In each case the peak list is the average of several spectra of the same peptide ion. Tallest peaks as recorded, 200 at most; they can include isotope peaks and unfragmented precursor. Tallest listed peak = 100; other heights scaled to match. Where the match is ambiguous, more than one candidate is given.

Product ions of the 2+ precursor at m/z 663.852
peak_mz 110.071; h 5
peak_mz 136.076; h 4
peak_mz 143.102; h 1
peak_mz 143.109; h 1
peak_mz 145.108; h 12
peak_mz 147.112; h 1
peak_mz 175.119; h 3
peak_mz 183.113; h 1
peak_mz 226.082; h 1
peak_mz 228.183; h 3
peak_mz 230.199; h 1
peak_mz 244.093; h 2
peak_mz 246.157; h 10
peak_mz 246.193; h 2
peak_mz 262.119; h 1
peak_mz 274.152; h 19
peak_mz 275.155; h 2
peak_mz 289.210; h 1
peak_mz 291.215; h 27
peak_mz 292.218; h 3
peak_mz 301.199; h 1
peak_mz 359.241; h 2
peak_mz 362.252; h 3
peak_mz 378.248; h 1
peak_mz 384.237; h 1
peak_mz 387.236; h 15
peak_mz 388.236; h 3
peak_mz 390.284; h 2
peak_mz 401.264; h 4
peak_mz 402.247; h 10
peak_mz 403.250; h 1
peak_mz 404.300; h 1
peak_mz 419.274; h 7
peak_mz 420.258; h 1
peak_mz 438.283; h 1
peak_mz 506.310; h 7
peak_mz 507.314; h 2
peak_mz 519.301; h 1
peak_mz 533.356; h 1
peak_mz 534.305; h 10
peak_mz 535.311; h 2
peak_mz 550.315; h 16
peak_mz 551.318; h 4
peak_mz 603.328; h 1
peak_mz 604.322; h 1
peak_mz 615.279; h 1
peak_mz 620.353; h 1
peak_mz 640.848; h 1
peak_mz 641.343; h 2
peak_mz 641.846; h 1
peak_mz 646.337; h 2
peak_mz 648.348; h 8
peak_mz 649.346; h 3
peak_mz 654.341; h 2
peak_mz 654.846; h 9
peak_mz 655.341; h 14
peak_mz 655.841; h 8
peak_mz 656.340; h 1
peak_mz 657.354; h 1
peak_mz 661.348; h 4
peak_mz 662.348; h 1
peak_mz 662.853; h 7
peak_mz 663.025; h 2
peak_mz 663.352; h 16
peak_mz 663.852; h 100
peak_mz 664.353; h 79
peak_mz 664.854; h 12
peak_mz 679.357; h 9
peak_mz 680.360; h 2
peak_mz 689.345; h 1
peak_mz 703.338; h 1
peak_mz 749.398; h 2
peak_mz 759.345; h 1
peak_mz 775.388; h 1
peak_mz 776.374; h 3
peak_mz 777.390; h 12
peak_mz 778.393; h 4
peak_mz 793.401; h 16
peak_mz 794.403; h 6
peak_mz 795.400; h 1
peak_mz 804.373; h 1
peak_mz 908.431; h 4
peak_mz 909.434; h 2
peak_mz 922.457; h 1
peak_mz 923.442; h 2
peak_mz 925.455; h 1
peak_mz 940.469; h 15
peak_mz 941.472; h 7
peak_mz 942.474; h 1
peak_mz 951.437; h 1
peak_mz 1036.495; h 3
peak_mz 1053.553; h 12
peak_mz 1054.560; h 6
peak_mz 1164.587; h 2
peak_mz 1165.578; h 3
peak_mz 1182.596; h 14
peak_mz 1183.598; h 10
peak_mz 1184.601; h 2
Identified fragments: 291.215 = y1 +K[iTRAQ4plex] | 419.274 = y2 +Q | 550.315 = y3 +M | 679.357 = y4 +E | 793.401 = y5 +N | 940.469 = y6 +F | 1053.553 = y7 +L | 274.152 = b1 +[iTRAQ4plex]-E | 387.236 = b2 +L | 534.305 = b3 +F | 648.348 = b4 +N | 777.390 = b5 +E | 908.431 = b6 +M | 1036.495 = b7 +Q | 401.264 = y2-H2O | 402.247 = y2-NH3 | 661.348 = y4-H2O | 775.388 = y5-H2O | 776.374 = y5-NH3 | 922.457 = y6-H2O | 923.442 = y6-NH3 | 246.157 = a1 | 359.241 = a2 | 506.310 = a3 | 620.353 = a4 | 749.398 = a5 | 654.846 = prec-H2O^2+ | 655.341 = prec-NH3^2+ | 663.852 = prec^2+ | 226.082 = int NE-H2O | 244.093 = int NE | 262.119 = int FN | 145.108 = whole tag | 275.155 = b1 iso1 | 292.218 = y1 iso1 | 388.236 = b2 iso1 | 403.250 = y2-NH3 iso1 | 507.314 = a3 iso1 | 535.311 = b3 iso1 | 551.318 = y3 iso1 | 649.346 = b4 iso1 | 655.841 = prec-NH3^2+ iso1 | 656.340 = prec-NH3^2+ iso2 | 662.348 = y4-H2O iso1 | 664.353 = prec^2+ iso1 | 664.854 = prec^2+ iso2 | 680.360 = y4 iso1 | 778.393 = b5 iso1 | 794.403 = y5 iso1 | 795.400 = y5 iso2 | 909.434 = b6 iso1 | 941.472 = y6 iso1 | 942.474 = y6 iso2 | 1054.560 = y7 iso1
What it could be: {"[iTRAQ4plex]-ELFNEMQK[iTRAQ4plex]": 0.99}
Calculated mass: 1325.6893 Da; Matched intensity: 83%; Bond coverage: 7 of 7; Order not shown by the fragments: none

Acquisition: Sample species: Plasmodium falciparum. Fragmentation | HCD.